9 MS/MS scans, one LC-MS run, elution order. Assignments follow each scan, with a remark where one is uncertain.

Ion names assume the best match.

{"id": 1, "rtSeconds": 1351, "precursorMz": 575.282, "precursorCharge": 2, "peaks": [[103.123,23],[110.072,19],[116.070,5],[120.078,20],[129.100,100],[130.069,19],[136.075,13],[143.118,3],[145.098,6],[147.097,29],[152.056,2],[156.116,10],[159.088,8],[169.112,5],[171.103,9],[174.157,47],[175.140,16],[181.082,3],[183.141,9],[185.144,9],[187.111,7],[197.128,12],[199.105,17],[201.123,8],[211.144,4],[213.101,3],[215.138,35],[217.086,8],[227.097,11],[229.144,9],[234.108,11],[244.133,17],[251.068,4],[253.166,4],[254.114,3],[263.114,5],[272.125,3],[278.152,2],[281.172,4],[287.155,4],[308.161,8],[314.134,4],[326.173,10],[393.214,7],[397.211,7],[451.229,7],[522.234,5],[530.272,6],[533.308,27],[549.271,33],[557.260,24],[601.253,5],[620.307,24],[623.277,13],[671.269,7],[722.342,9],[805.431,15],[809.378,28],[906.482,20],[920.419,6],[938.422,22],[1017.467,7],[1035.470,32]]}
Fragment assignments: [(120.078, "immonium F"), (211.144, "b2+"), (451.229, "y3+"), (623.277, "y5+"), (722.342, "y6+"), (809.378, "y7+"), (920.419, "y8-H2O+"), (938.422, "y8+"), (1017.467, "y9-H2O+"), (1035.470, "y9+")]
Likeliest peptide: IPESVGDFER at M+1
Match probability: 0.99
Modifications: none | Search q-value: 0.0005 | Observed mass: 1148.549 Da (M+1 peak)

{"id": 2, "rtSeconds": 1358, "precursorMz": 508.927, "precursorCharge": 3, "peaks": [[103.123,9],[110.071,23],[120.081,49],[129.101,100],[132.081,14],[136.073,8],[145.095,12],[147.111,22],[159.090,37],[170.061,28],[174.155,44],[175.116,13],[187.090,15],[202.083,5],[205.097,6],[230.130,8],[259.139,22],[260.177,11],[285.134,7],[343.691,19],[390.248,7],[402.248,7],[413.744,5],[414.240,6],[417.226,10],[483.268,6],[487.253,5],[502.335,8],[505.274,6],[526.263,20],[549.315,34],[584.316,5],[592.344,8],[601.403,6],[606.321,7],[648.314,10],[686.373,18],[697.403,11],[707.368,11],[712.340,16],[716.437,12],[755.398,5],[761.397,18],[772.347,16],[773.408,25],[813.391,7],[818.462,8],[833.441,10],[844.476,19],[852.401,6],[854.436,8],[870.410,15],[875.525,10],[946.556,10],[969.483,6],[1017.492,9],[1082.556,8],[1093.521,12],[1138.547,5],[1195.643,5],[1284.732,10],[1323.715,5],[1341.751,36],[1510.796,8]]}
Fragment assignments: [(120.081, "immonium F"), (202.083, "b2+"), (390.248, "y3+"), (505.274, "y4+"), (606.321, "y5+"), (707.368, "y6+"), (854.436, "y7+")]
Likeliest peptide: NSNIELFTTN[Deamidated]SKR
Match probability: 0.90
Modifications: deamidation on N10 | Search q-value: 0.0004 | Observed mass: 1523.759 Da

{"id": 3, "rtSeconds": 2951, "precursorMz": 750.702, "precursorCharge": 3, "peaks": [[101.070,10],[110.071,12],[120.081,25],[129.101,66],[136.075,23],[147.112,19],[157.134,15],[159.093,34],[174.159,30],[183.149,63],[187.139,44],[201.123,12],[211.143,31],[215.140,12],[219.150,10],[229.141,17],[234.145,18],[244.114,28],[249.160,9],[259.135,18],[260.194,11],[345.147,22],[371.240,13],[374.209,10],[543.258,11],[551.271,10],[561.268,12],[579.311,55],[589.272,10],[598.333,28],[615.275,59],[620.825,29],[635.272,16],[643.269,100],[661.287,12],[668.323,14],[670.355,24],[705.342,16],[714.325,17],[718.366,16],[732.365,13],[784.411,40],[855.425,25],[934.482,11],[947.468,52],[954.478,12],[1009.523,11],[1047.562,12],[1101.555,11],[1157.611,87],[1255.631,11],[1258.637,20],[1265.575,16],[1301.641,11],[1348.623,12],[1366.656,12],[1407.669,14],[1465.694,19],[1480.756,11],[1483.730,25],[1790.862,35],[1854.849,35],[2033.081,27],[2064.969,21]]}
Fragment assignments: [(110.071, "immonium H"), (120.081, "immonium F"), (129.101, "y1-H2O+"), (136.075, "immonium Y"), (147.112, "y1+"), (157.134, "a2+"), (260.194, "y2+"), (718.366, "y6+"), (855.425, "y7+"), (954.478, "y8+"), (1101.555, "y9+"), (1301.641, "y11+"), (1854.849, "y15+"), (2064.969, "y17+")]
Likeliest peptide: LAPIYENM[Oxidation]AEFVHEAEELK at M+1
Match probability: 0.80
Other candidates: LAP[Oxidation]IYENMAEFVHEAEELK at M+1 (0.10)
Observed mass: 2249.084 Da (M+1 peak)

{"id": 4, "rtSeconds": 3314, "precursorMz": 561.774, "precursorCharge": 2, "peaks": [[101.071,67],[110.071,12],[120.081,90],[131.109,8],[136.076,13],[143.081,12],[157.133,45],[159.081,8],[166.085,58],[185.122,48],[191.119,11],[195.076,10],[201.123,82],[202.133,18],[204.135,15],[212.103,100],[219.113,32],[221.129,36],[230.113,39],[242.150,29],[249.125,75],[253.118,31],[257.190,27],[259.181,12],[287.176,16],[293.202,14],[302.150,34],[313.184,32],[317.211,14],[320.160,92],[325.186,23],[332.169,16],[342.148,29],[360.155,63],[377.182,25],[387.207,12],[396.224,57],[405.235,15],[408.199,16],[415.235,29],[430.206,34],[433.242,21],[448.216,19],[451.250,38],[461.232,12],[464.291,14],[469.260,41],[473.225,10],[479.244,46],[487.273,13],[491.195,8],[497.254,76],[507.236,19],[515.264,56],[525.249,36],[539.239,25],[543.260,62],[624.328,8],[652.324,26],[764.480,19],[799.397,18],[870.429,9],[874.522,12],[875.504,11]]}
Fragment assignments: [(110.071, "immonium H"), (120.081, "immonium F"), (166.085, "y1+"), (253.118, "y2+"), (408.199, "b4+"), (539.239, "b5+"), (624.328, "a6+"), (652.324, "b6+"), (799.397, "b7+"), (870.429, "b8+")]
Likeliest peptide: NGVHMIFASF
Match probability: 0.90
Modifications: none | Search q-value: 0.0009 | Observed mass: 1121.533 Da | Cleavage: one end was not made by the enzyme

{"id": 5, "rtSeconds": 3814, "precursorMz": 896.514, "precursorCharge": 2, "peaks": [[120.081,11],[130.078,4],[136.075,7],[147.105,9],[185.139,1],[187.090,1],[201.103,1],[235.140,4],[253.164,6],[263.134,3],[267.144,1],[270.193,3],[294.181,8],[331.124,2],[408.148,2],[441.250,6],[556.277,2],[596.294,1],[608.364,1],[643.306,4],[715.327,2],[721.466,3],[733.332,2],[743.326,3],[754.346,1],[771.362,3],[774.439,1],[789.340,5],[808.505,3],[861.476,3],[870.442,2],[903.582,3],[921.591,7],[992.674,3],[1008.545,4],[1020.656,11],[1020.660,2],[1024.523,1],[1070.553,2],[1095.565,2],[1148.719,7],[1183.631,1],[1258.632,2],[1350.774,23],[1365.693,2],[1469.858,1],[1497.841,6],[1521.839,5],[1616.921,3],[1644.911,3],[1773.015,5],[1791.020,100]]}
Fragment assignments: [(120.081, "immonium F"), (253.164, "b2-NH3+"), (270.193, "b2+"), (294.181, "y2+"), (331.124, "int. QSD"), (441.250, "y3+"), (556.277, "y4+"), (643.306, "y5+"), (721.466, "b6+"), (754.346, "y6-NH3+"), (771.362, "y6+"), (808.505, "b7+"), (870.442, "y7+"), (903.582, "b8-H2O+"), (921.591, "b8+"), (1020.656, "b9+"), (1070.553, "y9+"), (1148.719, "b10+"), (1183.631, "y10+"), (1350.774, "b12+"), (1497.841, "b13+"), (1521.839, "y13+"), (1616.921, "a14+"), (1644.911, "b14+"), (1791.020, "p+")]
Likeliest peptide: IRPQLLSLVQSDFFK at M+1
Match probability: 0.99
Modifications: none | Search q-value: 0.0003 | Observed mass: 1791.013 Da (M+1 peak)

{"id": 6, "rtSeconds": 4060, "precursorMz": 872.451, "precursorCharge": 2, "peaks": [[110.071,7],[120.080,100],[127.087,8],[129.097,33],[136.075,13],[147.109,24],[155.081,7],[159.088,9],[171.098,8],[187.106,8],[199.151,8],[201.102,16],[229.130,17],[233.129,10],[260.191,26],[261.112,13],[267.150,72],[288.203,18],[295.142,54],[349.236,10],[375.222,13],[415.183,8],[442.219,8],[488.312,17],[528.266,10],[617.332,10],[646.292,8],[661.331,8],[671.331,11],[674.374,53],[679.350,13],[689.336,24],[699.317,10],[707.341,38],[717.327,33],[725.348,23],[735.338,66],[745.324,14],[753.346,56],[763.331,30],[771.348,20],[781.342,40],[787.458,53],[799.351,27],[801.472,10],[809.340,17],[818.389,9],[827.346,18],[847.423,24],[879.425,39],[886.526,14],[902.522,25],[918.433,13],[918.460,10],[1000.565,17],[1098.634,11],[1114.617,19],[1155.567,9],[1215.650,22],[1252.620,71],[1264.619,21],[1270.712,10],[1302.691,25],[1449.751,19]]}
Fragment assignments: [(120.080, "immonium F"), (267.150, "a2+"), (295.142, "b2+"), (375.222, "y3+"), (415.183, "int. GEID"), (442.219, "b3+"), (488.312, "y4+"), (674.374, "y6+"), (787.458, "y7+"), (886.526, "y8+"), (1000.565, "y9+"), (1114.617, "y10+"), (1215.650, "y11+"), (1302.691, "y12+"), (1449.751, "y13+")]
Likeliest peptide: FFFSTNNVIGEIDIK
Match probability: 0.99
Modifications: none | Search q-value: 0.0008 | Observed mass: 1742.887 Da | Cleavage: one end was not made by the enzyme

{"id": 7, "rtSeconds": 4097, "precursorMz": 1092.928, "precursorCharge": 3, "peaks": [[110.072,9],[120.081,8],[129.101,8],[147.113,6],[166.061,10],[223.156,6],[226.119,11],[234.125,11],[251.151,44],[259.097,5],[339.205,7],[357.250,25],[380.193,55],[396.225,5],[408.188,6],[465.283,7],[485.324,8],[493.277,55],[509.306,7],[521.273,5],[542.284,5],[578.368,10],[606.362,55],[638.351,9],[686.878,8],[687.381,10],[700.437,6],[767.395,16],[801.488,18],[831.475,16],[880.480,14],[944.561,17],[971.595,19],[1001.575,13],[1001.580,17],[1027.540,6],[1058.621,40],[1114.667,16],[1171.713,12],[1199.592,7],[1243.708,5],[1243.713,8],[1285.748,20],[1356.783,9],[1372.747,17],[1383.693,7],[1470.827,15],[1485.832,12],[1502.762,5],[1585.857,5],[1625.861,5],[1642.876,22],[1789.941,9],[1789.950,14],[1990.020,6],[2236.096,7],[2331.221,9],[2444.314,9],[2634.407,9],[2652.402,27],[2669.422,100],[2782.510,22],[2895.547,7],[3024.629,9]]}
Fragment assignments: [(110.072, "immonium H"), (120.081, "immonium F"), (147.113, "y1+"), (223.156, "a2+"), (226.119, "int. PQ"), (251.151, "b2+"), (339.205, "int. LPQ"), (357.250, "y3+"), (380.193, "b3+"), (396.225, "int. PQLG"), (465.283, "a4+"), (493.277, "b4+"), (509.306, "int. PQLGI"), (578.368, "a5+"), (606.362, "b5+"), (638.351, "int. PQLGIE"), (686.878, "b12++"), (687.381, "b12++ isotope"), (700.437, "y6+"), (801.488, "y7+"), (831.475, "b7+"), (944.561, "b8+"), (971.595, "y9+"), (1001.580, "b9+"), (1058.621, "y10+"), (1114.667, "b10+"), (1171.713, "y11+"), (1243.708, "b11+"), (1285.748, "y12+"), (1356.783, "y13+"), (1372.747, "b12+"), (1470.827, "y14+"), (1485.832, "b13+"), (1585.857, "y15+"), (1625.861, "y16-NH3+"), (1642.876, "y16+"), (1789.941, "y17+"), (1990.020, "b18+"), (2331.221, "y22+"), (2444.314, "y23+"), (2652.402, "y25-NH3+"), (2669.422, "y25+"), (2782.510, "y26+"), (3024.629, "y28+")]
Likeliest peptide: LHEILPQLGIEEIFGDNANLSGITNTKPLK at M+2
Match probability: 0.99
Modifications: none | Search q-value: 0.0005 | Observed mass: 3275.762 Da (M+2 peak)

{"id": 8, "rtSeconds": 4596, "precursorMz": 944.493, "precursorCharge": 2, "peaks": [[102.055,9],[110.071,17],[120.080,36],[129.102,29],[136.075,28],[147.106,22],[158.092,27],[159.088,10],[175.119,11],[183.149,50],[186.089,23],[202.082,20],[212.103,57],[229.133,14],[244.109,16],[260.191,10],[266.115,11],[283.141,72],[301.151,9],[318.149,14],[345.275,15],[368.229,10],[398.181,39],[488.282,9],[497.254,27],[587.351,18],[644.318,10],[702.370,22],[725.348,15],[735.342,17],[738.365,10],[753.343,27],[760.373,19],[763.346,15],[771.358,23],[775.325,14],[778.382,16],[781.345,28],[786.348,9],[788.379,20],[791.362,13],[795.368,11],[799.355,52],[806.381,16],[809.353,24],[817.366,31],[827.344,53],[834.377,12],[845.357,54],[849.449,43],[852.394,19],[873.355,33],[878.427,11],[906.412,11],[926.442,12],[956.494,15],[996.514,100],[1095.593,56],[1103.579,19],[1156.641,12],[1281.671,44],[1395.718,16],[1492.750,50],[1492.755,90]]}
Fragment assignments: [(120.080, "immonium F"), (129.102, "y1-H2O+"), (158.092, "a2+"), (186.089, "b2+"), (266.115, "b3-NH3+"), (283.141, "b3+"), (398.181, "int. PNW"), (488.282, "y4+"), (497.254, "int. PNWV"), (587.351, "y5+"), (644.318, "int. PNWVF"), (702.370, "y6+"), (738.365, "y12-NH3++"), (849.449, "y7+"), (996.514, "y8+"), (1095.593, "y9+"), (1281.671, "y10+"), (1395.718, "y11+"), (1492.755, "y12+")]
Likeliest peptide: NAPLPNWVFFDVNNLK
Match probability: 0.99
Modifications: none | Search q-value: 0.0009 | Observed mass: 1886.971 Da | Cleavage: one end was not made by the enzyme

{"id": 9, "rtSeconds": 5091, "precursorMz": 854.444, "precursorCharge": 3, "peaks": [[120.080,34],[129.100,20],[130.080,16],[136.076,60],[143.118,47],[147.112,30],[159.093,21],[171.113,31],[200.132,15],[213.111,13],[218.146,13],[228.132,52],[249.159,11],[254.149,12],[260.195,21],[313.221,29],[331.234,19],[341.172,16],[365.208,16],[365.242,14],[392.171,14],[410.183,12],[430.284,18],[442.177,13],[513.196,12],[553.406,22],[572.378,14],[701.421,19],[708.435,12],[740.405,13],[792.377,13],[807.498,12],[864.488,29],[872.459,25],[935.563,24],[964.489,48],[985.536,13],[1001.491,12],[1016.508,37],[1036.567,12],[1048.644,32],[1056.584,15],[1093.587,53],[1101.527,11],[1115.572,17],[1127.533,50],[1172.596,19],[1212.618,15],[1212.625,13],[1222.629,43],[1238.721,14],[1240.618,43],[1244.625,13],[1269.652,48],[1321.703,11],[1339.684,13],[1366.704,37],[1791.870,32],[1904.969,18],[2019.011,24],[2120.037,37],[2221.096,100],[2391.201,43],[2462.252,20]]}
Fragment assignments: [(129.100, "y1-H2O+"), (136.076, "immonium Y"), (143.118, "a2+"), (147.112, "y1+"), (171.113, "b2+"), (228.132, "b3+"), (260.195, "y2+"), (313.221, "y3-H2O+"), (331.234, "y3+"), (572.378, "y6+"), (701.421, "y7+"), (864.488, "y8+"), (964.489, "b10+"), (1001.491, "y19-NH3++"), (1036.567, "y10+"), (1093.587, "y11+"), (1127.533, "b11+"), (1212.625, "a12+"), (1222.629, "y12+"), (1240.618, "b12+"), (1321.703, "y13+"), (1339.684, "b13+"), (1791.870, "y17+"), (1904.969, "y18+"), (2019.011, "y19+"), (2120.037, "y20+"), (2221.096, "y21+"), (2391.201, "y23+"), (2462.252, "y24+")]
Likeliest peptide: VAGITTNIGDYLVEGATYEAAVALK with a sodium ion in place of a proton (+21.982 Da) (unlocalised)
Match probability: 0.90
Observed mass: 2560.310 Da

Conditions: Proteins were proteolysed with trypsin.